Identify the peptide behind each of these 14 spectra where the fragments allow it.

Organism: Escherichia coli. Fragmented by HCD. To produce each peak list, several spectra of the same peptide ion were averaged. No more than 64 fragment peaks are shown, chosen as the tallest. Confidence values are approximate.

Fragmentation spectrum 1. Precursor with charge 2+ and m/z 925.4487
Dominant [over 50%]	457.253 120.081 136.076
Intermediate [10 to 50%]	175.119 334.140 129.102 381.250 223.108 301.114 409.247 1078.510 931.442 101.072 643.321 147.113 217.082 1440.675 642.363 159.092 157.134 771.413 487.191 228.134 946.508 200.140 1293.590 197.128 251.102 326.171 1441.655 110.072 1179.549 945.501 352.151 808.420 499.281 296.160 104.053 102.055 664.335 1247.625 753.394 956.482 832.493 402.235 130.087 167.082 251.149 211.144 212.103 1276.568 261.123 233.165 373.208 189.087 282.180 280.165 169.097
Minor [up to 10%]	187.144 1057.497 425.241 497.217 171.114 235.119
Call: Q(-17.03)LAIFN(+0.98)TFC(+57.02)EGKPGQR
Certainty: very strong
Lower-ranked matches: nothing close
PTMs: cyclisation to pyroglutamate on Q1, deamidation on N6 and carbamidomethylation on C9
Molecular formula: C82H124N22O25S
Theoretical neutral mass: 1848.8829 Da
From protein: Alanine racemase, biosynthetic (alr, P0A6B4)
Location: 174-189
Peak labels:
175.119	y1+ +R
457.253	y4+ +PGQ
642.363	y6+ +GK
771.413	y7+ +E
931.442	y8+ +C(+57.02)
1078.510	y9+ +F
1179.549	y10+ +T
1441.655	y12+ +FN(+0.98)
296.160	b3+ +Q(-17.03)LA
409.247	b4+ +I
753.394	y7-H2O+
1276.568	y11-H2O+
197.128	a2+
381.250	a4+
101.072	imm Q
102.055	imm E
120.081	imm F

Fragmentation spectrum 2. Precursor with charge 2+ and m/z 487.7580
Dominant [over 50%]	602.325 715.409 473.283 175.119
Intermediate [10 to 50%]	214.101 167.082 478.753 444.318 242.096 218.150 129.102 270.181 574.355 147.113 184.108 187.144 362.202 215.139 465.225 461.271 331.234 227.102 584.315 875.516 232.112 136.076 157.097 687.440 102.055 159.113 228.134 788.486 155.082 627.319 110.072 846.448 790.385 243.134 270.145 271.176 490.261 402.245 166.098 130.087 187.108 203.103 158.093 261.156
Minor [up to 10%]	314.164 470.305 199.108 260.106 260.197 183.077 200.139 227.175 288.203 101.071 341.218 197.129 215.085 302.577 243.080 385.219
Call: QMIEANLR
Certainty: very strong
Lower-ranked matches: nothing close
PTMs: none
Molecular formula: C40H71N13O13S
Theoretical neutral mass: 973.5015 Da
Peak labels:
175.119	y1+ +R
288.203	y2+ +L
402.245	y3+ +N
473.283	y4+ +A
602.325	y5+ +E
715.409	y6+ +I
846.448	y7+ +M
260.106	b2+ +QM
158.093	y1-NH3+
271.176	y2-NH3+
385.219	y3-NH3+
584.315	y5-H2O+
242.096	b2-H2O+
243.080	b2-NH3+
101.071	a1+
232.112	a2+
478.753	parent-H2O++
102.055	imm E

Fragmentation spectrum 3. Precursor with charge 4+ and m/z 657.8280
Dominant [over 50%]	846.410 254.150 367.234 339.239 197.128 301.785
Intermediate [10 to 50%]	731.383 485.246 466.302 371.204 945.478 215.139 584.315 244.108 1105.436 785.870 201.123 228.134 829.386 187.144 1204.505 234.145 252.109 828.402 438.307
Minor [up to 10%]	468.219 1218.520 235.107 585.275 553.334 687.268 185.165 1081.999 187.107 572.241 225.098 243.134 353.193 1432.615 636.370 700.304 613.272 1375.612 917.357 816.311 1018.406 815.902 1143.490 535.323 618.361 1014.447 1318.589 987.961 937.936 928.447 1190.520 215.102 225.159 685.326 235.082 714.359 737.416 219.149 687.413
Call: PVGIVSTTEDGERDNIVDFVNHSK
Certainty: very strong
Lower-ranked matches: nothing close
PTMs: none
Molecular formula: C112H178N32O41
Theoretical neutral mass: 2627.2827 Da
From protein: Dual-specificity RNA pseudouridine synthase RluF (rluF, P32684)
Location: 75-98
Peak labels:
234.145	y2+ +SK
371.204	y3+ +H
485.246	y4+ +N
584.315	y5+ +V
731.383	y6+ +F
846.410	y7+ +D
945.478	y8+ +V
987.961	y17++
1081.999	y19++ +ST
197.128	b2+ +PV
254.150	b3+ +G
367.234	b4+ +I
466.302	b5+ +V
553.334	b6+ +S
785.870	b15++
353.193	y3-H2O+
468.219	y4-NH3+
714.359	y6-NH3+
828.402	y7-H2O+
829.386	y7-NH3+
928.447	y8-NH3+
535.323	b6-H2O+
636.370	b7-H2O+
737.416	b8-H2O+
339.239	a4+
438.307	a5+
187.107	int VS
215.102	int VD
225.098	int HS
228.134	int NI
252.109	int NH

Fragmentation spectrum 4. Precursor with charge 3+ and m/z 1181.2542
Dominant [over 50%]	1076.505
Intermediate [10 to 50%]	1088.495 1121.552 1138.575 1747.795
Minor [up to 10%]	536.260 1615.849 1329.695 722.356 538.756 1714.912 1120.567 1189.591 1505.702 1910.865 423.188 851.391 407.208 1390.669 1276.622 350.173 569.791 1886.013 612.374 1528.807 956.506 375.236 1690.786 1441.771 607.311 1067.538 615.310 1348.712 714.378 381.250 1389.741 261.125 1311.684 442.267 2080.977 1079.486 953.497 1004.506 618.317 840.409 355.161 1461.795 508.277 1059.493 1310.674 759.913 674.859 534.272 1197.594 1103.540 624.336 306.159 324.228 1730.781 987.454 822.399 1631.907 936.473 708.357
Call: QPVDIATDLNAPILGLYGGQDNSIPQESVETMR
Certainty: very strong
Lower-ranked matches: nothing close
PTMs: none
Molecular formula: C152H245N41O54S
Theoretical neutral mass: 3540.7406 Da
From protein: Putative carboxymethylenebutenolidase (ysgA, P56262)
Location: 184-216
Peak labels:
306.159	y2+ +MR
407.208	y3+ +T
722.356	y6+ +SVE
851.391	y7+ +E
1076.505	y9+ +PQ
538.756	y9++
1189.591	y10+ +I
1276.622	y11+ +S
1390.669	y12+ +N
1505.702	y13+ +D
1690.786	y15+ +GQ
1747.795	y16+ +G
1910.865	y17+ +Y
2080.977	y19+ +GL
624.336	b6+
840.409	b8+ +TD
953.497	b9+ +L
1067.538	b10+ +N
1138.575	b11+ +A
1348.712	b13+ +PI
1461.795	b14+ +L
1631.907	b16+ +GL
1059.493	y9-NH3+
1730.781	y16-NH3+
423.188	b4-NH3+
607.311	b6-NH3+
708.357	b7-NH3+
822.399	b8-H2O+
936.473	b9-NH3+
1120.567	b11-H2O+
1121.552	b11-NH3+
324.228	int PIL
355.161	int PQE
381.250	int PILG

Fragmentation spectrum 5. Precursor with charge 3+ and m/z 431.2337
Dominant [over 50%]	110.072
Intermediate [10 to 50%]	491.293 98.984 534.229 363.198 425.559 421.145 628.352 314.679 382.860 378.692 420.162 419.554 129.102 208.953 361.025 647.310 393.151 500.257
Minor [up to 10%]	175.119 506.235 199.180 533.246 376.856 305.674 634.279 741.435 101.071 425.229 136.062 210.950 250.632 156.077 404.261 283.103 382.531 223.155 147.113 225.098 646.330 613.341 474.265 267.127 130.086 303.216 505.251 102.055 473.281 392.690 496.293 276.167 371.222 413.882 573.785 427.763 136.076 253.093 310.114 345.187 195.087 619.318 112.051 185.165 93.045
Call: QGDHLLHSTRK
Certainty: very strong
Lower-ranked matches: nothing close
PTMs: none
Molecular formula: C54H90N20O17
Theoretical neutral mass: 1290.6793 Da
From protein: Chaperone protein DnaK (dnaK, P0A6Y8)
Location: 538-548
Peak labels:
147.113	y1+ +K
303.216	y2+ +R
404.261	y3+ +T
491.293	y4+ +S
628.352	y5+ +H
314.679	y5++
741.435	y6+ +L
371.222	y6++
427.763	y7++ +L
496.293	y8++ +H
129.102	y1-H2O+
130.086	y1-NH3+
473.281	y4-H2O+
474.265	y4-NH3+
305.674	y5-H2O++
283.103	b3-H2O+
420.162	b4-H2O+
421.145	b4-NH3+
533.246	b5-H2O+
534.229	b5-NH3+
267.127	b5-H2O++
646.330	b6-H2O+
647.310	b6-NH3+
392.690	b7-NH3++
101.071	a1+
425.229	parent-H2O+++
425.559	parent-NH3+++
225.098	int HS
253.093	int DH
310.114	int GDH
345.187	int STR
110.072	imm H

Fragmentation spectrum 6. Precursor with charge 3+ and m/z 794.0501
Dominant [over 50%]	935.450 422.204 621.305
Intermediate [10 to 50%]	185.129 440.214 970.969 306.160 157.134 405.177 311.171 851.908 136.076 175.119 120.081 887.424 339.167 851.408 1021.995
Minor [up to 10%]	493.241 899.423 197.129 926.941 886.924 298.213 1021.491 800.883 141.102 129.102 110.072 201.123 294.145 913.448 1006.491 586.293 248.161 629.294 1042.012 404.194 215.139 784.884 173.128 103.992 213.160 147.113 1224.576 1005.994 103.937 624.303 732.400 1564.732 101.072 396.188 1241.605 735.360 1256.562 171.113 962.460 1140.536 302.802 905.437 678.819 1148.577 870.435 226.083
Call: Q(-17.03)NLTAPATMIDWRPMVHEMR
Certainty: very strong
Lower-ranked matches: nothing close
PTMs: cyclisation to pyroglutamate on Q1
Molecular formula: C103H162N30O29S3
Theoretical neutral mass: 2379.1286 Da
Peak labels:
175.119	y1+ +R
306.160	y2+ +M
899.423	y7+
1241.605	y9+ +WR
621.305	y9++
678.819	y10++ +D
735.360	y11++ +I
800.883	y12++ +M
851.408	y13++ +T
886.924	y14++ +A
935.450	y15++ +P
970.969	y16++ +A
1021.491	y17++ +T
226.083	b2+ +Q(-17.03)N
339.167	b3+ +L
440.214	b4+ +T
1224.576	y9-NH3+
926.941	y15-NH3++
962.460	y16-NH3++
422.204	b4-H2O+
493.241	b5-H2O+
311.171	a3+
197.129	int LT-H2O
215.139	int LT
629.294	int PATMID
110.072	imm H
851.908	y13++ iso1
887.424	y14++ iso1
1021.995	y17++ iso1

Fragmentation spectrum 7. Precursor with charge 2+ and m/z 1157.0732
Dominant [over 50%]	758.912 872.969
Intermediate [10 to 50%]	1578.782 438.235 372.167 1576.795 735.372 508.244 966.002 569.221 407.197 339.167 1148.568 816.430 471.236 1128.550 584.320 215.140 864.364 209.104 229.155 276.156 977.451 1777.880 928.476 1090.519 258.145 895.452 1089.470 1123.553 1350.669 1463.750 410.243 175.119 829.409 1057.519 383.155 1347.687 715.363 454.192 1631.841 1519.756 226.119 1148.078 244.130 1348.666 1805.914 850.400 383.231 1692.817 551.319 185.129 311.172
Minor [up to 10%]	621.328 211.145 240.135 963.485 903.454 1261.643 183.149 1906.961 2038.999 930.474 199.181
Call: Q(-17.03)GVDADIN(+0.98)GLRQVLDNLTMEK
Certainty: very strong
Lower-ranked matches: nothing close
PTMs: cyclisation to pyroglutamate on Q1 and deamidation on N8
Molecular formula: C97H161N27O36S
Theoretical neutral mass: 2312.1318 Da
Peak labels:
276.156	y2+ +EK
407.197	y3+ +M
508.244	y4+ +T
621.328	y5+ +L
735.372	y6+ +N
850.400	y7+ +D
963.485	y8+ +L
758.912	y13++
1631.841	y14+ +N(+0.98)
816.430	y14++
872.969	y15++ +I
930.474	y16++ +D
966.002	y17++ +A
383.155	b4+
454.192	b5+ +A
569.221	b6+ +D
1350.669	b13+
1463.750	b14+ +L
1578.782	b15+ +D
1692.817	b16+ +N
1805.914	b17+ +L
903.454	b17++
1906.961	b18+ +T
258.145	y2-H2O+
240.135	a3+
1148.078	parent-H2O++
1148.568	parent-NH3++
215.140	int LT

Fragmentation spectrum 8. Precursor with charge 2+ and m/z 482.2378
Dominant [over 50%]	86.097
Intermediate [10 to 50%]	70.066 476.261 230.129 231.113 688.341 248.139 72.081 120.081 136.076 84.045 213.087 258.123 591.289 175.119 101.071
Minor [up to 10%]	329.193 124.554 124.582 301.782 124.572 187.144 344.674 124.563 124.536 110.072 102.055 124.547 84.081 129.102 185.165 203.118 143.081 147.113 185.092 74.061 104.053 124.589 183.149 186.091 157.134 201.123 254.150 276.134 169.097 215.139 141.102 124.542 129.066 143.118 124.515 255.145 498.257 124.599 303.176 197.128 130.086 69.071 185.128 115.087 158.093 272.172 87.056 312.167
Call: QFPDFGPR
Certainty: very strong
Lower-ranked matches: nothing close
PTMs: none
Molecular formula: C45H62N12O12
Theoretical neutral mass: 962.4610 Da
From protein: 2-hydroxy-6-oxononadienedioate/2-hydroxy-6-oxononatrienedioate hydrolase (mhpC, P77044)
Location: 216-223
Peak labels:
175.119	y1+ +R
272.172	y2+ +P
329.193	y3+ +G
476.261	y4+ +F
591.289	y5+ +D
688.341	y6+ +P
344.674	y6++
276.134	b2+ +QF
158.093	y1-NH3+
255.145	y2-NH3+
312.167	y3-NH3+
258.123	b2-H2O+
101.071	a1+
248.139	a2+
185.092	int PD-CO
213.087	int PD
70.066	imm P
84.045	imm Q-NH3
120.081	imm F

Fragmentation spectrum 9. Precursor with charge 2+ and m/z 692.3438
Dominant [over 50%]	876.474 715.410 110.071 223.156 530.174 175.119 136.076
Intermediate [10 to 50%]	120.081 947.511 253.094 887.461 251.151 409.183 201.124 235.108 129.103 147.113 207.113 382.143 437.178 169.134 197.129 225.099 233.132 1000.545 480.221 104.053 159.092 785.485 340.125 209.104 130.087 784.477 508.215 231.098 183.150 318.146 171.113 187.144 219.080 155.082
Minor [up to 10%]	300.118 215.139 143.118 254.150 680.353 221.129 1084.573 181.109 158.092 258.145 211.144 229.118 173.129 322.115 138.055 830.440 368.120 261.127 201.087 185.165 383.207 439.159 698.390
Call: PSDHAPVWATFR
Certainty: strong
Lower-ranked matches: nothing close
PTMs: none
Molecular formula: C64H90N18O17
Theoretical neutral mass: 1382.6731 Da
From protein: Exodeoxyribonuclease III (xthA, P09030)
Location: 256-267
Peak labels:
175.119	y1+ +R
680.353	y5+
876.474	y7+ +PV
947.511	y8+ +A
1084.573	y9+ +H
300.118	b3+ +PSD
437.178	b4+ +H
508.215	b5+ +A
158.092	y1-NH3+
409.183	a4+
480.221	a5+
322.115	int SDH-H2O
340.125	int SDH
383.207	int PVW
110.071	imm H
120.081	imm F
159.092	imm W

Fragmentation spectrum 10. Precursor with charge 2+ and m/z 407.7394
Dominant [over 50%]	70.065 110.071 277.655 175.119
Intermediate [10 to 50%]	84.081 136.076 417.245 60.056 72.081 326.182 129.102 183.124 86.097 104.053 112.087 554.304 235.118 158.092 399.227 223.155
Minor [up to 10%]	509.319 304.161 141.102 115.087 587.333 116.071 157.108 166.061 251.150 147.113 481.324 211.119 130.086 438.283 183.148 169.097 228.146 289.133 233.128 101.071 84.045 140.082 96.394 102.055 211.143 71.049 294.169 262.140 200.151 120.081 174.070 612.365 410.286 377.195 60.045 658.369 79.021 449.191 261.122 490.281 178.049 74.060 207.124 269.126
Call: RAPLAMR
Certainty: very strong
Lower-ranked matches: nothing close
PTMs: none
Molecular formula: C34H63N13O8S
Theoretical neutral mass: 813.4643 Da
From protein: Uncharacterized Na(+)/H(+) exchanger YjcE (yjcE, P32703)
Location: 262-268
Peak labels:
175.119	y1+ +R
377.195	y3+ +AM
490.281	y4+ +L
587.333	y5+ +P
294.169	y5++
658.369	y6+ +A
228.146	b2+ +RA
438.283	b4+ +PL
509.319	b5+ +A
157.108	y1-H2O+
158.092	y1-NH3+
289.133	y2-NH3+
211.119	b2-NH3+
200.151	a2+
410.286	a4+
481.324	a5+
399.227	parent-NH3++
70.065	imm P
86.097	imm L/I
104.053	imm M
112.087	imm R-NH3

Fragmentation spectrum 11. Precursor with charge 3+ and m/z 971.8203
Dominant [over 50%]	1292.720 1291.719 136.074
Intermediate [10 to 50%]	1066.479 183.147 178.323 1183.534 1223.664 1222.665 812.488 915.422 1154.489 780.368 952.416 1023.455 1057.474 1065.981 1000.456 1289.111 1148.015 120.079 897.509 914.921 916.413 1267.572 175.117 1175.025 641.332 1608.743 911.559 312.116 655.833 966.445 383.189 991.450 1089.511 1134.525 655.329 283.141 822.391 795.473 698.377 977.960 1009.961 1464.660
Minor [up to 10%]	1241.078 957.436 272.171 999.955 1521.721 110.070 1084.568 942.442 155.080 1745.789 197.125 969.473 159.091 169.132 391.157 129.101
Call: Q(-17.03)LLPIGDQIAHHSGPVIMAGDFNAWSR
Certainty: strong
Lower-ranked matches: nothing close
PTMs: cyclisation to pyroglutamate on Q1
Molecular formula: C131H197N37O37S
Theoretical neutral mass: 2912.4392 Da
From protein: UPF0294 protein YafD (yafD, P0A8U2)
Location: 170-196
Peak labels:
175.117	y1+ +R
780.368	y6+
952.416	y8+ +GD
1023.455	y9+ +A
1154.489	y10+ +M
1267.572	y11+ +I
1183.534	y22++
1175.025	y22-NH3++
197.125	a2+
110.070	imm H
120.079	imm F
159.091	imm W

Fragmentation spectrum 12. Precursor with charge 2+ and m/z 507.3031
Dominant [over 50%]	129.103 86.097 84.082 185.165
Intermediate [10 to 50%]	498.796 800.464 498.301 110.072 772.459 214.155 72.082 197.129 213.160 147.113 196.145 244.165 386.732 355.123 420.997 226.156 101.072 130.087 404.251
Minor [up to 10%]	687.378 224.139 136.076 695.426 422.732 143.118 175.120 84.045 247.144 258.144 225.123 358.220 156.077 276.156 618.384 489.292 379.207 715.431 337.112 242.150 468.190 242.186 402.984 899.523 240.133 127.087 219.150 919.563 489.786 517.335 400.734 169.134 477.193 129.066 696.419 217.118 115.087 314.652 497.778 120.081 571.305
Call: QIGPTLKEK
Certainty: very strong
Lower-ranked matches: nothing close
PTMs: none
Molecular formula: C45H80N12O14
Theoretical neutral mass: 1012.5917 Da
From protein: Glutathione synthetase (gshB, P04425)
Location: 257-265
Peak labels:
147.113	y1+ +K
276.156	y2+ +E
404.251	y3+ +K
517.335	y4+ +L
618.384	y5+ +T
715.431	y6+ +P
358.220	y6++
772.459	y7+ +G
386.732	y7++
242.150	b2+ +QI
129.103	y1-H2O+
130.087	y1-NH3+
258.144	y2-H2O+
224.139	b2-H2O+
225.123	b2-NH3+
101.072	a1+
214.155	a2+
498.301	parent-H2O++
498.796	parent-NH3++
84.045	imm E-H2O
84.082	imm K-NH3
86.097	imm L/I

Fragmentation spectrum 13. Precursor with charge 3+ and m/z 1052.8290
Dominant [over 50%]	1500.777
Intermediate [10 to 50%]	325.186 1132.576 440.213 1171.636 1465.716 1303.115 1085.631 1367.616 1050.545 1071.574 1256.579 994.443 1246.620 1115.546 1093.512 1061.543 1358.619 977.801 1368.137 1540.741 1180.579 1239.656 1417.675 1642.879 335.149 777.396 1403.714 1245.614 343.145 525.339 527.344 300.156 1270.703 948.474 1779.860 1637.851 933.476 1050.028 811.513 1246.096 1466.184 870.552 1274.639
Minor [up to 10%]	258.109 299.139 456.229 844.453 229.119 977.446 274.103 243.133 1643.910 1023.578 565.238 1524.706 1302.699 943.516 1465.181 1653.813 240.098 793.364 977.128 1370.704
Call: Q(-17.03)SDNQTVYIPM(+15.99)NIIGNLYVSNGMSAGNTR
Certainty: weak
Lower-ranked matches: nothing close
Peak labels:
793.364	y8+
994.443	y10+ +SN
1093.512	y11+ +V
1256.579	y12+ +Y
1540.741	y15+ +GNL
1653.813	y16+ +I
948.474	y26+++

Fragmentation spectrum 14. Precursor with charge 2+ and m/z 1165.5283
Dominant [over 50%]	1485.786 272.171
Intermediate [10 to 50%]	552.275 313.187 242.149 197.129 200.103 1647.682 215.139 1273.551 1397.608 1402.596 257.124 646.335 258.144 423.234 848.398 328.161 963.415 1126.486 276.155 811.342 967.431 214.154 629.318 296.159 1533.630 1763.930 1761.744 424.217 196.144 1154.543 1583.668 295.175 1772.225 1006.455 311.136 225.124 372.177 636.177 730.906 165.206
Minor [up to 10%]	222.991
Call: QLAQQLN(+0.98)MEFYDSDQEIEK
Certainty: very strong
Lower-ranked matches: nothing close
PTMs: deamidation on N7
Molecular formula: C100H152N24O38S
Theoretical neutral mass: 2329.0420 Da
From protein: Shikimate kinase 1 (aroK, P0A6D7)
Location: 23-41
Peak labels:
276.155	y2+ +EK
646.335	y5+ +QEI
848.398	y7+ +SD
963.415	y8+ +D
1126.486	y9+ +Y
1273.551	y10+ +F
1402.596	y11+ +E
1533.630	y12+ +M
1761.744	y14+ +LN(+0.98)
242.149	b2+ +QL
313.187	b3+ +A
258.144	y2-H2O+
629.318	y5-NH3+
225.124	b2-NH3+
295.175	b3-H2O+
296.159	b3-NH3+
423.234	b4-H2O+
424.217	b4-NH3+
552.275	b5-NH3+
214.154	a2+
200.103	int AQ
257.124	int QQ
311.136	int FY
328.161	int AQQ
372.177	int EIE